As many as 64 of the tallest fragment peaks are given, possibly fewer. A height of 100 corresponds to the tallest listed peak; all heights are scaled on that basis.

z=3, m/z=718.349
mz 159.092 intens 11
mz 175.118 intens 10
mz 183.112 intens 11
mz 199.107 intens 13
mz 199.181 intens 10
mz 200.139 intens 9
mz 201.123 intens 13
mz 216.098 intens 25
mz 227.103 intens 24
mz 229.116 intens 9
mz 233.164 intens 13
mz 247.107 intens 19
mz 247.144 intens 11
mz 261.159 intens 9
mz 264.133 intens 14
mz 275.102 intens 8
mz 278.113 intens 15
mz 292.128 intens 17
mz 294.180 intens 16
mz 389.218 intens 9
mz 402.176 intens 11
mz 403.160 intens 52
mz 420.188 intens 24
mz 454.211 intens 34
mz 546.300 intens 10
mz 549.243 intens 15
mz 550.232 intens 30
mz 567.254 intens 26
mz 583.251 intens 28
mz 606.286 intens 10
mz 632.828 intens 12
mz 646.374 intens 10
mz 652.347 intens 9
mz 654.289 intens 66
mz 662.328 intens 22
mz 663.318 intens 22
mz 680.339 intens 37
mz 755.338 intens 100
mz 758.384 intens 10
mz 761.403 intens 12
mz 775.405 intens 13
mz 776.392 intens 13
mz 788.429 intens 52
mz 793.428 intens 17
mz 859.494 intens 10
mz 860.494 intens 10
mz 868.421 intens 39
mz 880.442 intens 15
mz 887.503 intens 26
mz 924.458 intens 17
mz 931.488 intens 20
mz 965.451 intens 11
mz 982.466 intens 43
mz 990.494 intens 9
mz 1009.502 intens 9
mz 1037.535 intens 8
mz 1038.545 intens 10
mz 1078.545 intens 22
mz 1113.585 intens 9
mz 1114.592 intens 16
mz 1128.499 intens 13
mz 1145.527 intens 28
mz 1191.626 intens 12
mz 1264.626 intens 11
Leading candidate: QYQFILSQYNLTAEC[Carbamidomethyl]FK
P(correct): 99%
Theoretical neutral mass: 2152.0299 Da
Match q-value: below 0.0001
Source protein: Spore coat protein (BATR1942_02180, A0ABM5LUP9)
Residues: 37-53
Protein's organism: Bacillus atrophaeus
Precursor neutral mass: 2152.025 Da
Labelled peaks:
294.180  y2
454.211  y3
583.251  y4
654.289  y5
755.338  y6
868.421  y7
982.466  y8
1145.527  y9
292.128  b2
420.188  b3
567.254  b4
680.339  b5
793.428  b6
1128.499  y9-NH3
275.102  b2-NH3
402.176  b3-H2O
403.160  b3-NH3
549.243  b4-H2O
550.232  b4-NH3
662.328  b5-H2O
663.318  b5-NH3
775.405  b6-H2O
776.392  b6-NH3
990.494  b8-H2O
264.133  a2
652.347  a5
183.112  internal-LS-H2O
201.123  internal-LS
216.098  internal-SQ
233.164  internal-FI-CO
261.159  internal-FI
278.113  internal-YN
389.218  internal-QFI
Looks chimeric with: RLFEIEVPEIYDGTVELK/3 at m/z 717.39, with b4 546.300, y6 646.374, y7 761.403, b6 788.429, b9 1113.585

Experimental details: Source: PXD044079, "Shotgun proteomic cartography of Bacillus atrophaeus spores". The sample is from Bacillus atrophaeus ATCC 9372. The sample: strain: ATCC 9372; material: spores; extract: SDS-PAGE single band, trypsin digest. Enzyme: trypsin. Acquisition was done on Q Exactive HF.